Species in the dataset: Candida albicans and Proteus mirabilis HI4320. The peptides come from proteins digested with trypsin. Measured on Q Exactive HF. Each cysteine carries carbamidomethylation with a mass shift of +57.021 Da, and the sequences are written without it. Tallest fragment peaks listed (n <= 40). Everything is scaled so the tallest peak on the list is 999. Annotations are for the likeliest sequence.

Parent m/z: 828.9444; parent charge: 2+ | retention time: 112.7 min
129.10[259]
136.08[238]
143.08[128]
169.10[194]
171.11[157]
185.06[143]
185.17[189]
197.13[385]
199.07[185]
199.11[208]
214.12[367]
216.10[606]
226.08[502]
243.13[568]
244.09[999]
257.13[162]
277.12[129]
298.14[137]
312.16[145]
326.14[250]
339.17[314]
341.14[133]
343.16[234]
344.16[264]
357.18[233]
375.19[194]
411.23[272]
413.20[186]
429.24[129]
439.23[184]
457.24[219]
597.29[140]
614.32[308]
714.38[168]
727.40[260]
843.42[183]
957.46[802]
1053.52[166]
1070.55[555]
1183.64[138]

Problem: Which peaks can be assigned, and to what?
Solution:
375.19 y3 +NEI
143.08 b2 +AA
257.13 b3 +N
344.16 b4 +S
457.24 b5 +L
714.38 b7 +KE
843.42 b8 +E
957.46 b9 +N
1070.55 b10 +L
1183.64 b11 +L
243.13 y2-H2O
357.18 y3-H2O
326.14 b4-H2O
1053.52 b10-NH3
429.24 a5
343.16 int(VNE)

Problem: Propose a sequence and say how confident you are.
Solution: AANSLKEENLLVNEI
Probability: 99%

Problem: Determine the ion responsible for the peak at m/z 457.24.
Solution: m/z 457.24 corresponds to b5, i.e. the first 5 residues (AANSL), charge 1+.

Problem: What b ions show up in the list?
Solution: b2, b3, b4, b5, b7, b8, b9, b10 and b11.

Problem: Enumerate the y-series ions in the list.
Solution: y3.

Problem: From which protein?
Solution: Sigma 54 modulation protein (PMI0391, B4EUX2, Proteus mirabilis), residues 97 to 111.